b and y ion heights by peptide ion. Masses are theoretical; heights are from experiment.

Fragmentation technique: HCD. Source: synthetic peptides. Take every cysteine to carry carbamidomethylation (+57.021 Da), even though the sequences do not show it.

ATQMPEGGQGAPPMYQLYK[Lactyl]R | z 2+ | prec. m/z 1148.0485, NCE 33
175.119 7% = y1; 301.151 14% = b3; 375.235 5% = y2; 432.191 3% = b4
538.298 6% = y3; 651.382 5% = y4; 779.441 5% = y5; 932.457 5% = y16++
942.504 6% = y6; 957.409 1% = b10; 1028.447 1% = b11; 1073.545 2% = y7
1170.598 12% = y8; 1267.650 100% = y9; 1338.688 9% = y10; 1395.709 20% = y11
1523.767 5% = y12; 1580.789 4% = y13; 1637.810 10% = y14; 1766.853 2% = y15
1863.906 18% = y16

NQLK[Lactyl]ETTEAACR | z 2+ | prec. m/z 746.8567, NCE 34
175.119 28% = y1; 243.109 100% = b2; 356.193 42% = b3; 556.309 5% = b4

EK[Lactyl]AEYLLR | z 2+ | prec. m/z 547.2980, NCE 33
175.119 41% = y1; 288.203 11% = y2; 330.166 7% = b2; 401.203 3% = b3
401.287 14% = y3; 482.777 3% = y7++; 564.350 34% = y4; 693.393 34% = y5
764.430 100% = y6; 964.546 2% = y7

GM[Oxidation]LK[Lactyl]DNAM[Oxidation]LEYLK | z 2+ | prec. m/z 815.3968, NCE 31
147.113 51% = y1; 205.064 100% = b2; 260.197 22% = y2; 318.148 30% = b3
374.171 2% = b6++; 423.260 28% = y3; 518.264 7% = b4; 552.303 23% = y4
604.270 1% = b10++; 656.826 4% = y10++; 665.387 12% = y5; 713.368 4% = y11++
747.334 1% = b6; 812.422 2% = y6; 883.459 13% = y7; 965.407 1% = b8
997.502 17% = y8; 1112.529 42% = y9; 1207.533 1% = b10; 1312.645 17% = y10
1425.729 6% = y11

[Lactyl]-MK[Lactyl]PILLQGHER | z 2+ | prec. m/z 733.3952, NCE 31
175.119 100% = y1; 204.069 28% = b1; 304.162 4% = y2; 404.185 55% = b2
441.220 29% = y3; 483.280 10% = y8++; 498.242 39% = y4; 501.238 2% = b3
531.806 17% = y9++; 614.322 7% = b4; 626.300 25% = y5; 631.864 9% = y10++
646.339 4% = b10++; 739.385 29% = y6; 852.469 45% = y7; 965.553 12% = y8
1025.570 1% = b8; 1062.605 100% = y9